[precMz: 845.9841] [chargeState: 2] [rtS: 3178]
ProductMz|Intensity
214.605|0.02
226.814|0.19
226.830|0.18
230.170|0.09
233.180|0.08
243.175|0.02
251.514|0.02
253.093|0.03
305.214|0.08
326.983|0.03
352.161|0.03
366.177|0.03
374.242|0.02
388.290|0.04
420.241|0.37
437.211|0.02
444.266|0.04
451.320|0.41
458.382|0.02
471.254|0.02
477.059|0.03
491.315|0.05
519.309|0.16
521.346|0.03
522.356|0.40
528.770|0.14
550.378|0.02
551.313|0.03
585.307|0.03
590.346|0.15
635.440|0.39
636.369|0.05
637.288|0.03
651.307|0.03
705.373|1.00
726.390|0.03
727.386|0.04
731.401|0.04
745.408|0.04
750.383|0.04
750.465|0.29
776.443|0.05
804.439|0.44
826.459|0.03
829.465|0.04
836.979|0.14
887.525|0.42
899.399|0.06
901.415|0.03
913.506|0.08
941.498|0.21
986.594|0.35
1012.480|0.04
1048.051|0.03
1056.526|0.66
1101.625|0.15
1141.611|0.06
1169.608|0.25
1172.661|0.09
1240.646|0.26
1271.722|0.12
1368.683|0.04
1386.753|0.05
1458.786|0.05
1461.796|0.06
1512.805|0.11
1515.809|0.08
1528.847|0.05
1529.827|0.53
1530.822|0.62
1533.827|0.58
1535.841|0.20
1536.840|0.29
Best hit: [TMTpro]-DVADVHDIAK[TMTpro] (99%)
Mods: a TMTpro tag on the N-terminus and a TMTpro tag on K10; Chemical formula: C62[13C]14H125N15[15N]4O23; Error: -0.6 ppm; Explained intensity: 64%; Bonds covered: 9 of 9; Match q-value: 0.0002
Labelled peaks: [(253.093, "int HD"), (305.214, "tag ion"), (352.161, "int DVH"), (366.177, "int HDI"), (420.241, "b(1)"), (437.211, "int HDIA"), (444.266, "y(5)^2"), (451.320, "y(1)"), (471.254, "b(6)^2"), (491.315, "a(2)"), (519.309, "b(2)"), (522.356, "y(2)"), (528.770, "b(7)^2"), (551.313, "y(7)^2"), (585.307, "b(8)^2"), (590.346, "b(3)"), (635.440, "y(3)"), (636.369, "y(9)^2"), (705.373, "b(4)"), (750.465, "y(4)"), (776.443, "a(5)"), (804.439, "b(5)"), (836.979, "precursor-H2O^2"), (887.525, "y(5)"), (913.506, "a(6)"), (941.498, "b(6)"), (986.594, "y(6)"), (1056.526, "b(7)"), (1101.625, "y(7)"), (1141.611, "a(8)"), (1169.608, "b(8)"), (1172.661, "y(8)"), (1240.646, "b(9)"), (1271.722, "y(9)")]

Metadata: The proteins underwent trypsin digestion. Spectra from Orbitrap Fusion Lumos.